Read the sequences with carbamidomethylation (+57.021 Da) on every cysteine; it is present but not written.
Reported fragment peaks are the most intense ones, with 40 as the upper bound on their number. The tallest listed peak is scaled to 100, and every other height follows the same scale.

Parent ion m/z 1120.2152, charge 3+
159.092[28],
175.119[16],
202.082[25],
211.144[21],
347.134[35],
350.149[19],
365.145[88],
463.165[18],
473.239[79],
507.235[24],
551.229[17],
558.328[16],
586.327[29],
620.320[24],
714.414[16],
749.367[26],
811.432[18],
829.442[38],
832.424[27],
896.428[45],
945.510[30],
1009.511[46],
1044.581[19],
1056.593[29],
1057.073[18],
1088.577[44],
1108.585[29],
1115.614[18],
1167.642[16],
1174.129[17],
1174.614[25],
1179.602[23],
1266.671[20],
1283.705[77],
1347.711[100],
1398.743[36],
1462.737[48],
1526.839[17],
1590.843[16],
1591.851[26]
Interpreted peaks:
175.119  y1
507.235  y4
620.320  y5
749.367  y6
896.428  y7
1009.511  y8
1108.585  y9
1347.711  y12
1462.737  y13
1590.843  y14
1088.577  y19++
1266.671  y22++
202.082  b2
365.145  b3
551.229  b4
945.510  y8-CH4SO
1044.581  y9-CH4SO
1283.705  y12-CH4SO
1398.743  y13-CH4SO
1526.839  y14-CH4SO
347.134  b3-H2O
211.144  internal LP
350.149  internal YW
463.165  internal WEM[Oxidation]
473.239  internal PLFD
586.327  internal PLFDI
714.414  internal PLFDIK
159.092  imm. W
1591.851  y14 iso1
Best candidate: NSYWEM[Oxidation]WGLPLFDIKDPAAVLFEINM[Oxidation]AR
Posterior probability: 99%
Mods: oxidation on M6 and oxidation on M26; Formula: C156H228N36O43S2; Calculated monoisotopic mass: 3357.6202 Da; Precursor error: +1.0 ppm; Intensity explained: 81%; Bonds covered: 15 of 27; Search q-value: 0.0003

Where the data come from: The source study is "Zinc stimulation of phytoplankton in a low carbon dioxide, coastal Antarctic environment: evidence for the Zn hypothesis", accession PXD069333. Digestion of the proteins employed trypsin. Instrument used: Orbitrap Fusion.